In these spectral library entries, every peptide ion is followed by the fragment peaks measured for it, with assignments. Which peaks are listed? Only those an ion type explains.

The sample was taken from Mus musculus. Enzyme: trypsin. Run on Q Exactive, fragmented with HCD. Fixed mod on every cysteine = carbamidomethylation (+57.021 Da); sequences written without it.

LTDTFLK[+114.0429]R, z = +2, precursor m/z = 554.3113
productMz: 86.0967 rel: 100 label: imm. L/I; productMz: 88.0398 rel: 2 label: imm. D
productMz: 112.0872 rel: 3 label: imm. R-NH3; productMz: 120.0808 rel: 14 label: imm. F
productMz: 175.1187 rel: 18 label: y1; productMz: 187.1437 rel: 34 label: a2
productMz: 189.0860 rel: 3 label: int(TD-CO); productMz: 197.1279 rel: 6 label: b2-H2O
productMz: 215.1386 rel: 18 label: b2; productMz: 217.0815 rel: 10 label: int(TD)
productMz: 312.1552 rel: 6 label: b3-H2O; productMz: 413.2046 rel: 3 label: b4-H2O
productMz: 417.2540 rel: 10 label: y2; productMz: 488.7650 rel: 2 label: y7-H2O(2+)
productMz: 497.7720 rel: 3 label: y7(2+); productMz: 530.3384 rel: 23 label: y3
productMz: 677.4086 rel: 25 label: y4; productMz: 778.4573 rel: 27 label: y5
productMz: 875.4638 rel: 4 label: y6-H2O; productMz: 893.4813 rel: 63 label: y6
productMz: 976.5142 rel: 6 label: y7-H2O; productMz: 994.5359 rel: 25 label: y7
Posterior probability: 99%

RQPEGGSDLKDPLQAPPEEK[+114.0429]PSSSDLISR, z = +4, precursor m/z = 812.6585
productMz: 262.1514 rel: 4 label: y2; productMz: 285.1663 rel: 5 label: b2
productMz: 324.1546 rel: 5 label: int(PPE); productMz: 339.2028 rel: 8 label: int(PLQ)
productMz: 372.1882 rel: 4 label: int(EK[+114.0429]); productMz: 375.2369 rel: 3 label: y3
productMz: 410.2402 rel: 5 label: int(PLQA); productMz: 453.1970 rel: 7 label: int(PPEE)
productMz: 481.2514 rel: 30 label: y9(2+); productMz: 488.3222 rel: 7 label: y4
productMz: 511.2622 rel: 4 label: b4; productMz: 592.2891 rel: 23 label: b11(2+)
productMz: 598.2816 rel: 5 label: int(PEEK[+114.0429]); productMz: 602.3214 rel: 8 label: y10(2+)
productMz: 603.3386 rel: 4 label: y5; productMz: 640.8165 rel: 4 label: b12(2+)
productMz: 690.3774 rel: 7 label: y6; productMz: 695.3345 rel: 22 label: int(PPEEK[+114.0429])
productMz: 697.3558 rel: 9 label: b13(2+); productMz: 761.3857 rel: 11 label: b14(2+)
productMz: 763.0503 rel: 5 label: b20(3+); productMz: 777.4124 rel: 11 label: y7
productMz: 779.8950 rel: 3 label: y13(2+); productMz: 788.3914 rel: 7 label: b15-NH3(2+)
productMz: 796.9049 rel: 37 label: b15(2+); productMz: 808.1571 rel: 4 label: prec-H2O(4+)
productMz: 808.4139 rel: 5 label: prec-NH3(4+); productMz: 819.4067 rel: 4 label: y14-H2O(2+)
productMz: 827.3624 rel: 23 label: b8; productMz: 828.4141 rel: 30 label: y14(2+)
productMz: 845.4307 rel: 6 label: b16(2+); productMz: 863.9347 rel: 5 label: y15(2+)
productMz: 864.4407 rel: 16 label: y8; productMz: 940.4464 rel: 16 label: b9
productMz: 943.4893 rel: 3 label: y9-H2O; productMz: 958.4807 rel: 9 label: b18(2+)
productMz: 961.4949 rel: 100 label: y9; productMz: 976.0040 rel: 3 label: y17-NH3(2+)
productMz: 1023.0013 rel: 12 label: b19(2+); productMz: 1068.5426 rel: 6 label: b10
productMz: 1144.0789 rel: 12 label: b20(2+); productMz: 1183.5664 rel: 13 label: b11
productMz: 1203.6282 rel: 4 label: y10; productMz: 1558.7649 rel: 4 label: y13
productMz: 1592.7871 rel: 8 label: b15; productMz: 1655.8232 rel: 4 label: y14
Posterior probability: 99%